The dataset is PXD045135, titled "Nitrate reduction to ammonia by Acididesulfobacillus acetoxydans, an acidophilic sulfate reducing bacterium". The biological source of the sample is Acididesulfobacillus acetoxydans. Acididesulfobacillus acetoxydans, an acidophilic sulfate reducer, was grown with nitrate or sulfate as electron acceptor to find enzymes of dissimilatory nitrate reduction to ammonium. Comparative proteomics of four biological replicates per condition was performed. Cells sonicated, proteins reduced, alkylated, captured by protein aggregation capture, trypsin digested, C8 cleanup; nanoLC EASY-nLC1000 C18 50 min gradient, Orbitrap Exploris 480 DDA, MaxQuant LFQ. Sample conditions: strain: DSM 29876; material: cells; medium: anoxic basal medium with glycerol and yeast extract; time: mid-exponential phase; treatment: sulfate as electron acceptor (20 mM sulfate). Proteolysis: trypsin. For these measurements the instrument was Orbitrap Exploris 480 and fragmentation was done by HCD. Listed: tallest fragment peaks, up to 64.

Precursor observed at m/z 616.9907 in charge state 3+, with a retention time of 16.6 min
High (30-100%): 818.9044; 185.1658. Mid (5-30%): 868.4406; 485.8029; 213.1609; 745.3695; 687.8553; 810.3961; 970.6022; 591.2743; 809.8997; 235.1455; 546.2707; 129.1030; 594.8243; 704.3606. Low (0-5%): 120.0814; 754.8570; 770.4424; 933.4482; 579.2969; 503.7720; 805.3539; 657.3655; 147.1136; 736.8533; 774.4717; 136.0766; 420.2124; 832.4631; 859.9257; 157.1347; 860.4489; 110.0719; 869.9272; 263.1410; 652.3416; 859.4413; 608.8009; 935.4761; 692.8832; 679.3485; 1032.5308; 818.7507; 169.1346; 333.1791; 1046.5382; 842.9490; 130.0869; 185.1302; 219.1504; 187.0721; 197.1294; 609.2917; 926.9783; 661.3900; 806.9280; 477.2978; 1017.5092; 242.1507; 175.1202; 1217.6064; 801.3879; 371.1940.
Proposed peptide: IVFDADRAEKLGNSGEK [confident, 99%]
Modifications: none; Calculated monoisotopic mass: 1847.9377 Da; Precursor mass error: +6.8 ppm; Explained intensity: 76%; Bond coverage: 13 of 16; Taxon: Acididesulfobacillus acetoxydans; Stretches of unproven order: A8-E9, G12-N13, G15-E16
Peak identities: 120.0814: immonium F, 129.1030: y1-H2O, 130.0869: y1-NH3, 147.1136: y1, 185.1658: a2, 187.0721: int(DA), 213.1609: b2, 333.1791: y3, 420.2124: y4, 546.2707: y15+++, 579.2969: y16+++, 591.2743: y6, 594.8243: y11++, 652.3416: y12++, 679.3485: y13-NH3++, 687.8553: y13++, 704.3606: y7, 736.8533: y14-NH3++, 745.3695: y14++, 809.8997: y15-H2O++, 810.3961: y15-NH3++, 818.9044: y15++, 832.4631: y8, 859.4413: y16-H2O++, 859.9257: y16-NH3++, 868.4406: y16++, 1017.5092: b9, 1032.5308: y10